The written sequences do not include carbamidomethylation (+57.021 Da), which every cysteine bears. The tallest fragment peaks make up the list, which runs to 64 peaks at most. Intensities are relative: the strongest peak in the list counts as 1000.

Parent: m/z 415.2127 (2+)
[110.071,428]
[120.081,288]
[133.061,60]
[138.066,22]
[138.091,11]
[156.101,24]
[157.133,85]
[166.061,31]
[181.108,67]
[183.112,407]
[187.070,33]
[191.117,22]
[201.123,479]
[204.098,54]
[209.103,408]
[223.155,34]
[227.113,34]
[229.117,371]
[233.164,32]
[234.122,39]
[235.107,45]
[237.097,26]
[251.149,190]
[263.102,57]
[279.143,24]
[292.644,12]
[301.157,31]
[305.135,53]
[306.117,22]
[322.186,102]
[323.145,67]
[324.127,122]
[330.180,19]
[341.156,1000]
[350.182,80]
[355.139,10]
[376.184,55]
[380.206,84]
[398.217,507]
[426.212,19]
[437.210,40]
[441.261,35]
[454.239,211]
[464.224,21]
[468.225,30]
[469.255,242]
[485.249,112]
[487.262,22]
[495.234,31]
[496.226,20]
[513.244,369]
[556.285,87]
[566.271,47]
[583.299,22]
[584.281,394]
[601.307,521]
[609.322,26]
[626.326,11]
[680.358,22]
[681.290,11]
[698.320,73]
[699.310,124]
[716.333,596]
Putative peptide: LDFIHAN 80% or LDFLHAN 20%
Mass alone cannot separate the I and L versions.
Measured neutral mass: 828.411 Da
Fragment annotation under the best match:
110.071 imm(H)
120.081 imm(F)
133.061 y1
181.108 int HA-CO
187.070 y2-NH3
201.123 a2
204.098 y2
209.103 int HA
223.155 int IH-CO
229.117 b2
235.107 int DF-CO
251.149 int IH
263.102 int DF
292.644 y5-NH3^2
301.157 y5^2
322.186 int IHA
323.145 y3-H2O
324.127 y3-NH3
341.156 y3
376.184 b3
398.217 int FIH
437.210 y4-NH3
454.239 y4
469.255 int FIHA
513.244 int DFIH
584.281 y5-NH3
601.307 y5
626.326 b5
698.320 y6-H2O
699.310 y6-NH3
716.333 y6

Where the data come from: In terms of species, the sample is from Homo sapiens. Precursor fragmentation: HCD.